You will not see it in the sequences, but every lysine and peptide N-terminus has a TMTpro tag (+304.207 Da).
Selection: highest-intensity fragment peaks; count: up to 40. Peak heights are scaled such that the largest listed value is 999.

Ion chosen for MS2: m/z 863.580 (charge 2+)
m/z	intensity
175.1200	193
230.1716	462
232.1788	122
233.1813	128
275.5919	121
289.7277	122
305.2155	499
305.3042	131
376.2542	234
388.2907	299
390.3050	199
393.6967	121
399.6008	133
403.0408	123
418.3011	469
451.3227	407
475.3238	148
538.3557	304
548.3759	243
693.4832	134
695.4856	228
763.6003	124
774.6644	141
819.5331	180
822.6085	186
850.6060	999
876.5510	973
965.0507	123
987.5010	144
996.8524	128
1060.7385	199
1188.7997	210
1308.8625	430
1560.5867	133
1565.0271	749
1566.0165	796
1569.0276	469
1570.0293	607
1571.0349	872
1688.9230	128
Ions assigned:
451.3227 → y1
538.3557 → y2
876.5510 → y5
1308.8625 → y6
418.3011 → b1
850.6060 → b2
1060.7385 → b4
1188.7997 → b5
390.3050 → a1
822.6085 → a2
305.2155 → tag ion
Peptide call: IKPLQSK
Assignment confidence: 80%
Other contenders: LKPLQSK, probability 10%
These differ only by I and L, which have the same mass.

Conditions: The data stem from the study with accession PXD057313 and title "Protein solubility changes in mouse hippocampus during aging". The sample material stems from Mus musculus. Hippocampal tissue fractions run on short gels, in-gel trypsin digestion, TMT18-plex labelling, pooled, basic pH RP fractionation, nano C18 90 min gradient LC-MS/MS on Orbitrap Exploris 480, data-dependent HCD. Sample conditions: run type: fraction series; material: hippocampus; fraction: 27. Digested with trypsin. Instrument: Orbitrap Exploris 480, HCD.